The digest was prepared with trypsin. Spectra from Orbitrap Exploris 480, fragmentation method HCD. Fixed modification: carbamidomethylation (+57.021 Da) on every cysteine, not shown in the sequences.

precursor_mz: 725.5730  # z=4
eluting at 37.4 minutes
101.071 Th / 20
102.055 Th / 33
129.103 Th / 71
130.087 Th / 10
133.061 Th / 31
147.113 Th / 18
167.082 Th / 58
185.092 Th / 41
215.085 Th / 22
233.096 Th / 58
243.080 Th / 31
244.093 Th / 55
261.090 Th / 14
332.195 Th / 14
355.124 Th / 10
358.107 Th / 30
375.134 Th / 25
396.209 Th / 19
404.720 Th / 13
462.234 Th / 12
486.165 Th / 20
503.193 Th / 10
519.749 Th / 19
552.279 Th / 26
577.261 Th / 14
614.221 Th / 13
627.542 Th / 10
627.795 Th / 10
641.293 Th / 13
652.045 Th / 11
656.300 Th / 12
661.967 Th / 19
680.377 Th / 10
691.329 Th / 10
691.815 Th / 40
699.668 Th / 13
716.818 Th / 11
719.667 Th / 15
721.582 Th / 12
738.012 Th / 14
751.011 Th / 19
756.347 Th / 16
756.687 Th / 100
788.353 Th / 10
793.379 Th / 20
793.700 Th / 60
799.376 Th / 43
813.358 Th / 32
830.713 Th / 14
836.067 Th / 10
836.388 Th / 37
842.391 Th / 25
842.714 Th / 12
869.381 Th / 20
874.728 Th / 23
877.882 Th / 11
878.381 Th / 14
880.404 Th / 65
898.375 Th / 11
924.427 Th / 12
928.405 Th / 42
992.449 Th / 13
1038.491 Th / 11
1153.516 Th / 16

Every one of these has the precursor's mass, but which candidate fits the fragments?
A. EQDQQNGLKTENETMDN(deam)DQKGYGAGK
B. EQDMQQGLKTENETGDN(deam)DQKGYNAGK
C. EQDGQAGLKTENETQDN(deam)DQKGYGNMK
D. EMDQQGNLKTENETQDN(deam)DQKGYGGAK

D: EMDQQGNLKTENETQDN(deam)DQKGYGGAK. Ion types: b and y; matched: 11 for A, 4 for B, 2 for C and 23 for D.

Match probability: 98%
Identified fragments:
101.071 immonium Q
102.055 a_1
129.103 y_1-H2O
130.087 y_1-NH3
147.113 y_1
233.096 a_2
243.080 b_2-H2O
244.093 int. DQ
261.090 b_2
332.195 y_4
358.107 b_3-H2O
375.134 int. MDQ
396.209 y_8-NH3 2+
404.720 y_8 2+
462.234 y_9 2+
486.165 b_4-H2O
503.193 int. MDQQ
519.749 y_10 2+
552.279 y_6
577.261 y_11 2+
614.221 b_5-H2O
641.293 y_12 2+
661.967 y_18 3+
680.377 y_7
691.815 y_13 2+
699.668 y_19 3+
756.347 y_14 2+
756.687 y_21 3+
799.376 y_22 3+
813.358 y_15 2+
877.882 y_16 2+
878.381 y_16 2+ M+1
880.404 y_24 3+
898.375 b_8-H2O
928.405 y_17 2+
992.449 y_18 2+
1038.491 y_10
1153.516 y_11